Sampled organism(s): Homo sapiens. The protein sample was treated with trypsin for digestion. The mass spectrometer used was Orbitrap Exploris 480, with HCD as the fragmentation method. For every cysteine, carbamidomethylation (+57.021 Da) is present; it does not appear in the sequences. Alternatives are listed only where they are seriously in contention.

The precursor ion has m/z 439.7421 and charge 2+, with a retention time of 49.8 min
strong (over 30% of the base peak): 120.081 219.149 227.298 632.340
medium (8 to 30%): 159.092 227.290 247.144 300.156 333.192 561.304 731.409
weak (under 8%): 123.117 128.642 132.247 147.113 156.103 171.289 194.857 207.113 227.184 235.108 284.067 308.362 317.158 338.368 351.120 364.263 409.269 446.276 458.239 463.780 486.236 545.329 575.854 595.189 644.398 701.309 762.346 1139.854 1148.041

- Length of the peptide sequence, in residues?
  It has 7 residues.

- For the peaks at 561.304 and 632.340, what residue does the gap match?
  The peaks are 71.036 apart, matching alanine (A) with residue mass 71.037.

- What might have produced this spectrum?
  FVADLWK (0.99)

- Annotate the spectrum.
  147.113 y1+, 333.192 y2+, 446.276 y3+, 561.304 y4+, 632.340 y5+, 731.409 y6+, 247.144 b2+, 219.149 a2+, 300.156 int ADL, 486.236 int ADLW, 120.081 imm. F, 159.092 imm. W

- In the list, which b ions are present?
  b2.

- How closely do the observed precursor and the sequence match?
  Calculated m/z: 439.7422; error: -0.2 ppm.